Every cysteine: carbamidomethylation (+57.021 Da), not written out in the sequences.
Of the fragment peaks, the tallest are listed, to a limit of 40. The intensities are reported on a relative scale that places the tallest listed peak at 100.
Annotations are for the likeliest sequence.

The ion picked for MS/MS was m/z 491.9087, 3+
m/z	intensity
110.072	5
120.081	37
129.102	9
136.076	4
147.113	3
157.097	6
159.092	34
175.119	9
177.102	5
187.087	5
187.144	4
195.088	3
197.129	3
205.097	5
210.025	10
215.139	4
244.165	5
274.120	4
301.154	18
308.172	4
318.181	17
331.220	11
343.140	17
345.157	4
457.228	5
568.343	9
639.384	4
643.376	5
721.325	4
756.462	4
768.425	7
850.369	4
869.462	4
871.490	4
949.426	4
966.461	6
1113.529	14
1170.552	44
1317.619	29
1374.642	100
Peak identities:
mz,ion
175.119,y1 +R
331.220,y2 +R
966.461,y7
1113.529,y8 +F
1170.552,y9 +G
1317.619,y10 +F
1374.642,y11 +G
157.097,b2 +VG
721.325,y5-NH3
850.369,y6-NH3
949.426,y7-NH3
129.102,a2
177.102,internal GF-CO
205.097,internal GF
120.081,imm(F)
136.076,imm(Y)
Sequences that fit:
- VGFGFVEYEDRR - near certain
PTMs: none
Precursor error: -0.4 ppm
Matched intensity: 61%
Bond coverage: 7 of 11
From protein: Zinc knuckle domain containing protein (ACA1_176040, L8HKJ9)
Residues: 15-26
Taxon: Acanthamoeba castellanii
Residues the ladder does not order: V6-D10

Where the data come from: Sample origin: Acanthamoeba castellanii str. Neff. Recorded for this sample: strain: Neff; material: purified mature cyst walls. Proteins were proteolysed with trypsin.